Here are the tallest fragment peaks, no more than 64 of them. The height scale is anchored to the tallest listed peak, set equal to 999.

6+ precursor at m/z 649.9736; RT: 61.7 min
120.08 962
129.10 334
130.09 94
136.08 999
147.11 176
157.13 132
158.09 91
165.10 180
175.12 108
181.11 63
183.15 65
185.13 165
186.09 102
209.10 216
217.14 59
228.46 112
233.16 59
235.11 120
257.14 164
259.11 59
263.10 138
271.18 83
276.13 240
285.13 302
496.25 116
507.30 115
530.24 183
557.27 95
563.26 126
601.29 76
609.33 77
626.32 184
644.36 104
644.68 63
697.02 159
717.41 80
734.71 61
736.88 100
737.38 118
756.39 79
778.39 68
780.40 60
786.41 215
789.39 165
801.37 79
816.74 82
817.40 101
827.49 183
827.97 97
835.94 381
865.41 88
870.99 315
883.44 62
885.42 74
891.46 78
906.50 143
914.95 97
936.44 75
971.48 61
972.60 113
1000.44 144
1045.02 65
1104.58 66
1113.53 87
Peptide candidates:
- HFPIEMKDHNSHDVLLLCTSCHAISNYYDNHLK (60%)
- something else (40%)
Precursor neutral mass: 3893.798 Da
Peak annotations:
147.11 y(1)
626.32 y(5)
789.39 y(6)
285.13 b(2)
883.44 b(7)
530.24 b(13)+++
563.26 b(14)+++
129.10 y(1)-H2O
130.09 y(1)-NH3
257.14 a(2)
120.08 Imm-F
136.08 Imm-Y

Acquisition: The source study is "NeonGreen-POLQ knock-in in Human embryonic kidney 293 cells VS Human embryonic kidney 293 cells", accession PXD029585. The sample is from Homo sapiens. The digestion used trypsin. The instrument in this experiment was Orbitrap Exploris 480; ions were fragmented by HCD.